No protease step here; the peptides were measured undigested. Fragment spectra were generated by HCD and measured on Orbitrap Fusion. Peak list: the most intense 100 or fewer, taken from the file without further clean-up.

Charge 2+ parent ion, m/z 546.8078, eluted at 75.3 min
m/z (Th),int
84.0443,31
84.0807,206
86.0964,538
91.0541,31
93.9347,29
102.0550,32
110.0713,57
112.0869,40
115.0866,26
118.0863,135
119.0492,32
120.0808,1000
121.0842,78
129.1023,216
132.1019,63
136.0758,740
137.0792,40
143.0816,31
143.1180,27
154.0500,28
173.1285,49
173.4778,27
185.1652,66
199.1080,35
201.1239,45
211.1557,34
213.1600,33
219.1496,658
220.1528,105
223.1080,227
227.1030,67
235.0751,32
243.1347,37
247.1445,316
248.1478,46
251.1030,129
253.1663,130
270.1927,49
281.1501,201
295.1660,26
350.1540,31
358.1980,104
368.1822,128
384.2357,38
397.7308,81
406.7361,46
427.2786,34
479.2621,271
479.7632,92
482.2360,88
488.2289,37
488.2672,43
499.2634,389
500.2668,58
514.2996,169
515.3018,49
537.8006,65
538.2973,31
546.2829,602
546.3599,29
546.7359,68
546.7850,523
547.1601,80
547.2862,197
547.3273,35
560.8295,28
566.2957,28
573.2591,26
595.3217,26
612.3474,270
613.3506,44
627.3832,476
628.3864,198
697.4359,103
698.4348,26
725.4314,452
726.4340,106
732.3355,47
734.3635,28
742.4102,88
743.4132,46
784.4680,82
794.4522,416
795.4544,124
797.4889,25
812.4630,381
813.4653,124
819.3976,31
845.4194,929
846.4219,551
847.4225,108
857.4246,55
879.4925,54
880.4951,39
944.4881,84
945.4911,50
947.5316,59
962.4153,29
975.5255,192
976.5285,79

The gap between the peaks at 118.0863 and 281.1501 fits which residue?
The match is tyrosine (Y): gap 163.0638, residue mass 163.0633.

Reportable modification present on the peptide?
No, there is none to report.

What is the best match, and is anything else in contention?
RVQDLISYV
Certainty: near certain

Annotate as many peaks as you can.
84.0443: imm Q-NH3
86.0964: imm L/I
112.0869: imm R-NH3
118.0863: y1
136.0758: imm Y
137.0792: imm Y M+1
281.1501: y2
368.1822: y3
384.2357: b3
397.7308: b7-H2O++
406.7361: b7++
479.2621: b8-H2O++
479.7632: b8-H2O++ M+1
482.2360: b4-NH3
488.2672: b8++
499.2634: b4
500.2668: b4 M+1
537.8006: precursor-H2O++
538.2973: precursor-H2O++ M+1
595.3217: b5-NH3
612.3474: b5
613.3506: b5 M+1
697.4359: a6
698.4348: a6 M+1
725.4314: b6
726.4340: b6 M+1
784.4680: a7
794.4522: b7-H2O
795.4544: b7-H2O M+1
812.4630: b7
813.4653: b7 M+1
947.5316: a8
975.5255: b8
976.5285: b8 M+1
Probable second peptide in the scan: FVCDIRPEI/2 at m/z 546.28, with y1 132.1019, b2 247.1445, b3 350.1540, y3 358.1980, y4 514.2996, y5 627.3832, b6 734.3635, y6 742.4102, y7 845.4194, y8 944.4881